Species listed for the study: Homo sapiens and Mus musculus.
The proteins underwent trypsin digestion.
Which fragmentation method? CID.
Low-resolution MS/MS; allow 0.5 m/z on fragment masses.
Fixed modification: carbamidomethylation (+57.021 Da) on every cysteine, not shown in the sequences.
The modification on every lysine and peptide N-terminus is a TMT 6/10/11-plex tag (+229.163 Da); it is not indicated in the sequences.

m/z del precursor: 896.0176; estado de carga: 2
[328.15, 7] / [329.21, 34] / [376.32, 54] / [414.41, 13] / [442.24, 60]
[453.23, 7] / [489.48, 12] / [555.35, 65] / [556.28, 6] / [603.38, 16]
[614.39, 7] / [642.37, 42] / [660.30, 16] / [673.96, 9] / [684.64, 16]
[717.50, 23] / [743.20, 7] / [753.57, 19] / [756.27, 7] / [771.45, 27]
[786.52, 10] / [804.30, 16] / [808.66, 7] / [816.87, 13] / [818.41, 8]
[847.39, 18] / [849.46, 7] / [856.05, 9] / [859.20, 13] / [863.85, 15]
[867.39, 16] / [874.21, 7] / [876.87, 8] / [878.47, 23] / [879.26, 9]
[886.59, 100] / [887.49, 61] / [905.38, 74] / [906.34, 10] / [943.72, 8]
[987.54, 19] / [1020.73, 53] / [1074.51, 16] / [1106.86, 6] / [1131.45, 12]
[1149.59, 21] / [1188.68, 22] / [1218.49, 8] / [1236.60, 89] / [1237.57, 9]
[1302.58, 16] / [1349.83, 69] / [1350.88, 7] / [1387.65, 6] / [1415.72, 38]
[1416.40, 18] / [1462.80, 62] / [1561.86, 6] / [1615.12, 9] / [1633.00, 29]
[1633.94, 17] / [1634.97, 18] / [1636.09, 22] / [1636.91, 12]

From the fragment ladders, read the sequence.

Precursor at m/z 896.0176 and 2+, hence neutral mass 1790.021 Da.

Reading from the C-terminal end, the y series starts at water plus a proton (19.018):
y1 376.32: +357.30 = K(+229.16)
y2 489.48: +113.16 = L/I
y3 603.38: +113.90 = N
y4 660.30: +56.92 = G
y5 717.50: +57.20 = G
y6 804.30: +86.80 = S
y7 905.38: +101.08 = T
y8 1020.73: +115.35 = D
y9 1149.59: +128.86 = E
y10 1236.60: +87.01 = S
y11 1349.83: +113.23 = L/I
y12 1462.80: +112.97 = L/I
What is left from the last y ion to MH+: 328.23 = V with the terminal +229.16

The b ladder begins at 1.007 (a proton) and is read from the N-terminus:
b1 329.21: +328.20 = V with the terminal +229.16
b2 442.24: +113.03 = L/I
b3 555.35: +113.11 = L/I
b4 642.37: +87.02 = S
b5 771.45: +129.08 = E
b6 886.59: +115.14 = D
b7 987.54: +100.95 = T
b8 1074.51: +86.97 = S
b9 1131.45: +56.94 = G
b10 1188.68: +57.23 = G
b11 1302.58: +113.90 = N
b12 1415.72: +113.14 = L/I
From the final b ion to the full peptide (MH+, water subtracted): 357.30 = K(+229.16)

VLLSEDTSGGNIK is the matched peptide, and its calculated mass is 1790.019 Da. The steps do not tell L from I, so the letters chosen there are not shown by the ladders.

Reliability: 0.99
Explained peaks:
376.32,y1 +K
489.48,y2 +I
603.38,y3 +N
660.30,y4 +G
717.50,y5 +G
804.30,y6 +S
905.38,y7 +T
453.23,y7++
1020.73,y8 +D
1149.59,y9 +E
1236.60,y10 +S
1349.83,y11 +L
1462.80,y12 +L
329.21,b1 +V
442.24,b2 +L
555.35,b3 +L
642.37,b4 +S
771.45,b5 +E
886.59,b6 +D
987.54,b7 +T
1074.51,b8 +S
1131.45,b9 +G
1188.68,b10 +G
1302.58,b11 +N
1415.72,b12 +I
786.52,y6-H2O
1218.49,y10-H2O
753.57,b5-H2O
414.41,a2
614.39,a4
1387.65,a12
556.28,b3 isotope
906.34,y7 isotope
1237.57,y10 isotope
1350.88,y11 isotope